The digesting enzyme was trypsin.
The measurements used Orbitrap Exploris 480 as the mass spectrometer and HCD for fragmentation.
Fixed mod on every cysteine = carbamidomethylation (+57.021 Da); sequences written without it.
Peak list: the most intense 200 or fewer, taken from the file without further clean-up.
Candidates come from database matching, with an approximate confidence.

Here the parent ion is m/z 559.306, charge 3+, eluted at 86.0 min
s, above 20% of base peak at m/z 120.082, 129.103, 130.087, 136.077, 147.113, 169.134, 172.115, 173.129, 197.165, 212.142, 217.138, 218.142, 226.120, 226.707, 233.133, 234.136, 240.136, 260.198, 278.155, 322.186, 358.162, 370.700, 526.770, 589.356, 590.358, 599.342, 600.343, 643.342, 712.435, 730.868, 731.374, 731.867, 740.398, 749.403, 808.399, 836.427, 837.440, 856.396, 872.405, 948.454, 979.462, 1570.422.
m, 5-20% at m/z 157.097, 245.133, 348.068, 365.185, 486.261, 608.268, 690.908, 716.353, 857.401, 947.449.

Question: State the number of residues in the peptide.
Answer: The peptide is 14 residues long.

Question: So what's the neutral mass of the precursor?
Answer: Using (m/z − 1.00728) × 3, the mass is 1674.896 Da.

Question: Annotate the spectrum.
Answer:
y1: 147.113
y2: 260.198
y5: 589.356
y6: 749.403
y7: 836.427
b4: 486.261
b5: 599.342
b6: 712.435
y1-H2O: 129.103
y1-NH3: 130.087
y8-NH3: 947.449
int LDE: 358.162
y5 13C: 590.358
b5 13C: 600.343
y8-NH3 13C: 948.454

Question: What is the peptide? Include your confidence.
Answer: {"KLDELIQSCTLDLK": "probable"}

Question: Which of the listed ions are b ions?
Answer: b4, b5 and b6.

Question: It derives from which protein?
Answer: Transcription factor E2F3 (E2F3, O00716), residues 272 to 285.